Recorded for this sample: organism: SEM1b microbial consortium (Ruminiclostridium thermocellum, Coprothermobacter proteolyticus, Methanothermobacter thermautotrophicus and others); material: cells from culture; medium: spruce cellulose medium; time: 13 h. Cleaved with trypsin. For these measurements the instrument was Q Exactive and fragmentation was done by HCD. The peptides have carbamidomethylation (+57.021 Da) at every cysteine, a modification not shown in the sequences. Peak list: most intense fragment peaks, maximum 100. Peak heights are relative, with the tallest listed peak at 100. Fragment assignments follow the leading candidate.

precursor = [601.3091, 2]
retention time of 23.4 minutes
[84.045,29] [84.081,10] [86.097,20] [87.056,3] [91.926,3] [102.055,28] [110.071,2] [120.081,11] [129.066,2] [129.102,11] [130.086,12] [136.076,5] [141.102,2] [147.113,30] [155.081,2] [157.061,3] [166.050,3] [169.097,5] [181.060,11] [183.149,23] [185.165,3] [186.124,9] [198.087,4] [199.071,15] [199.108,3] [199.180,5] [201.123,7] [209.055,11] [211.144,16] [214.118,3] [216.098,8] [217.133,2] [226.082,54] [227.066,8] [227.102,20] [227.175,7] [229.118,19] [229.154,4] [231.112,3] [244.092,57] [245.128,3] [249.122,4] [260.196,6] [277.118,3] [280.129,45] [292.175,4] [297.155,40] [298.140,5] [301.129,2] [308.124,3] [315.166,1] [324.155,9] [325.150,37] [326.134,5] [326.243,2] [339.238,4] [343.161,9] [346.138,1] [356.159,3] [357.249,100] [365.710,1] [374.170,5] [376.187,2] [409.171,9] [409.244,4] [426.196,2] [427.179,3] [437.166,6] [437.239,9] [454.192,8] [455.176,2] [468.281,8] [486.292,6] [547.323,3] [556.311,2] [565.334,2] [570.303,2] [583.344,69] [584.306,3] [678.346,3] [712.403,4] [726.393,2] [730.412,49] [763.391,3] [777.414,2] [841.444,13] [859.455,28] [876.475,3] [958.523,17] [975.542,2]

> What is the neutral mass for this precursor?
1200.604 Da = 2 × (m/z − 1.00728).

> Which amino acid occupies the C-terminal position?
K, lysine.

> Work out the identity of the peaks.
147.113 y1+
260.196 y2+
357.249 y3+
486.292 y4+
583.344 y5+
292.175 y5++
730.412 y6+
365.710 y6++
859.455 y7+
958.523 y8+
244.092 b2+
343.161 b3+
129.102 y1-H2O+
130.086 y1-NH3+
339.238 y3-H2O+
468.281 y4-H2O+
565.334 y5-H2O+
712.403 y6-H2O+
841.444 y7-H2O+
226.082 b2-H2O+
227.066 b2-NH3+
325.150 b3-H2O+
326.134 b3-NH3+
454.192 b4-H2O+
455.176 b4-NH3+
102.055 a1+
216.098 a2+
315.166 a3+
183.149 int(PI-CO)
186.124 int(NV-CO)
199.108 int(PE-CO)
201.123 int(VE-CO)
211.144 int(PI)
214.118 int(NV)
217.133 int(FP-CO)
227.102 int(PE)
229.118 int(VE)
245.128 int(FP)
249.122 int(EF-CO)
277.118 int(EF)
324.155 int(PEP)
356.159 int(EFP-H2O)
374.170 int(EFP)
376.187 int(VEF)
437.239 int(PEPI)
84.045 Imm-E-H2O
84.081 Imm-K-NH3
86.097 Imm-L/I
87.056 Imm-N
120.081 Imm-F

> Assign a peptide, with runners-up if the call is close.
ENVEFPEPIK, probability 99%

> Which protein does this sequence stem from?
OorA subunit of 2-oxoglutarate:acceptor oxidoreductase (COPRO5265_1079, B5Y9E3, Coprothermobacter proteolyticus), residues 176 to 185.

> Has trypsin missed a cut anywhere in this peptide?
Missed sites: 0.